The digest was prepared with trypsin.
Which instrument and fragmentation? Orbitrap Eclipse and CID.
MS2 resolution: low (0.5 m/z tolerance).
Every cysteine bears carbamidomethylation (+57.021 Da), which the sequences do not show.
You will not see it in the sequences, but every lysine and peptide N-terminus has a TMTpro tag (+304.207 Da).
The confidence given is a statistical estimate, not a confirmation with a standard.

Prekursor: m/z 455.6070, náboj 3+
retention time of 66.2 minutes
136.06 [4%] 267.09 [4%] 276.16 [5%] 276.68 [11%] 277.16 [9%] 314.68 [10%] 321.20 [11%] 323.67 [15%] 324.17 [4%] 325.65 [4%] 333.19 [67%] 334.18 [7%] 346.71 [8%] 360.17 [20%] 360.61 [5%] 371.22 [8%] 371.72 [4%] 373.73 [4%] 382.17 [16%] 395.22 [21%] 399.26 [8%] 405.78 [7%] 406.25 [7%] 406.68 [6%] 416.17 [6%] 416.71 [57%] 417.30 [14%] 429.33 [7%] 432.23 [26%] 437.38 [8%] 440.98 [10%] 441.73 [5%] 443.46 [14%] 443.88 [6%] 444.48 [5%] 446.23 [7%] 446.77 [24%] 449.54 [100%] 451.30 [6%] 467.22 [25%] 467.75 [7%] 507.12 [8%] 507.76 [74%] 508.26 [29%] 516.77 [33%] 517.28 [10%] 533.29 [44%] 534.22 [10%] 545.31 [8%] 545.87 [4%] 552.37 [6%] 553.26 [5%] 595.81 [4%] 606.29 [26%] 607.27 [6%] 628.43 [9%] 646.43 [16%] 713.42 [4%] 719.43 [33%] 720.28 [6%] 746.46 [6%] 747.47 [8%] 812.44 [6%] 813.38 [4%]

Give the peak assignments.
267.09 -> y5(2+), 276.16 -> y2, 314.68 -> y6-H2O(2+), 323.67 -> y6(2+), 333.19 -> y3, 416.71 -> b5(2+), 432.23 -> y4, 449.54 -> parent-H2O(3+), 467.22 -> b6(2+), 507.76 -> b7-H2O(2+), 516.77 -> b7(2+), 533.29 -> y5, 534.22 -> y5+i, 545.31 -> b8(2+), 595.81 -> b9(2+), 606.29 -> b3, 607.27 -> b3+i, 628.43 -> y6-H2O, 646.43 -> y6, 719.43 -> b4, 720.28 -> b4+i

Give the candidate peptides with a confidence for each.
SDVILTVGTR (prob. 99%)

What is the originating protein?
Exo-alpha-sialidase (KY5_0966, A0A291Q3E1), residues 2 to 11.

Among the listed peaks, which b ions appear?
b3, b4, b5, b6, b7, b8 and b9.

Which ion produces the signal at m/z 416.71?
At m/z 416.71 the ion is b5(2+), which denotes the first 5 residues (SDVIL), charge 2+.